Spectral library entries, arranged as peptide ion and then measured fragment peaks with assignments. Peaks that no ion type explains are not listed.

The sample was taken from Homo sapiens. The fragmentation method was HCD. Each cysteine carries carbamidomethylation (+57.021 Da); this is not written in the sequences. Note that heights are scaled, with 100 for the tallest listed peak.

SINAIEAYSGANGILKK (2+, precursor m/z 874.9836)
129.102, 23 y1-H2O
130.086, 5 y1-NH3
136.076, 5 immonium Y
147.113, 13 y1
158.092, 20 internal NA-CO
173.128, 59 a2
185.128, 5 internal AI
186.087, 31 internal NA
201.123, 31 b2
228.134, 9 internal IN
242.186, 13 internal LK
243.133, 8 internal IE
275.208, 15 y2
285.156, 5 internal NGI
299.171, 28 internal INA
314.171, 8 internal AIE
315.166, 98 b3
358.208, 16 a4
368.192, 26 b4-H2O
369.176, 9 b4-NH3
386.203, 100 b4
388.291, 20 y3
428.213, 7 internal NAIE
471.293, 5 a5
481.276, 7 b5-H2O
499.285, 6 b5
501.375, 5 y4
558.396, 14 y5
672.441, 12 y6
743.477, 5 y7
800.499, 18 y8
887.530, 39 y9
1050.594, 34 y10
1121.630, 34 y11
1232.663, 9 y12-H2O
1233.660, 10 y12-H2O 13C
1250.673, 68 y12
1363.758, 23 y13
Confidence: confident, 99%

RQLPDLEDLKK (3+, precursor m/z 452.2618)
129.103, 35 y1-H2O
130.087, 5 y1-NH3
147.113, 8 y1
185.092, 2 internal PD-CO
194.650, 2 y3^2+
201.124, 3 internal DL-CO
213.087, 22 internal PD
215.139, 4 internal LE-CO
229.119, 2 internal DL
242.187, 7 internal LK
243.134, 3 internal LE
245.077, 4 internal ED
257.173, 4 a2
257.198, 3 y2-H2O
268.140, 3 b2-NH3
275.208, 11 y2
285.167, 30 b2
307.679, 6 y5-H2O^2+
326.170, 3 internal LPD
339.205, 3 internal QLP
357.214, 2 internal DLK
358.161, 8 internal DLE
370.256, 27 a3
373.227, 7 y6^2+
381.225, 3 b3-NH3
388.292, 12 y3
398.251, 65 b3
446.258, 3 parent-H2O^3+
455.216, 2 internal PDLE
470.262, 2 y8-H2O^2+
473.188, 3 internal DLED
479.266, 6 y8^2+
485.312, 2 y4-H2O
486.257, 2 internal EDLK
503.320, 25 y4
570.240, 3 internal PDLED
593.305, 4 b5-NH3
610.332, 100 b5
614.350, 10 y5-H2O
632.362, 31 y5
723.416, 15 b6
745.446, 14 y6
842.460, 3 y7-H2O
860.473, 13 y7
939.519, 2 y8-H2O
957.525, 7 y8
967.485, 5 b8
Confidence: confident, 99%

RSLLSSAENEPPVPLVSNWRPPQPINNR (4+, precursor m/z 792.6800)
159.095, 2 immonium W
175.122, 3 y1
183.152, 5 internal PL-CO
195.117, 3 internal PP
211.148, 6 internal PL
226.086, 5 internal EN-H2O
244.097, 5 internal EN
294.186, 10 internal PPV
470.316, 6 b4
544.281, 16 b10^2+
546.317, 2 y9^2+
557.350, 4 b5
584.298, 2 b11-NH3^2+
592.807, 4 b11^2+
596.670, 12 y15^3+
613.357, 2 y5
626.375, 3 b6-H2O
639.356, 2 y10^2+
641.334, 4 b12^2+
644.380, 5 b6
687.427, 2 a7
690.873, 2 b13^2+
694.396, 77 y18^3+
696.378, 4 y11^2+
715.423, 9 b7
739.895, 18 y12^2+
789.430, 21 y13^2+
816.470, 3 a8
844.467, 19 b8
885.990, 6 y15-NH3^2+
894.505, 100 y15^2+
935.520, 10 y8
944.041, 8 y16^2+
958.510, 12 b9
984.054, 2 y17-NH3^2+
1032.578, 5 y18-NH3^2+
1041.093, 58 y18^2+
1059.558, 15 a10
1070.530, 4 b10-NH3
1087.556, 49 b10
1162.645, 2 y20^2+
1380.735, 6 b13
Confidence: confident, 99%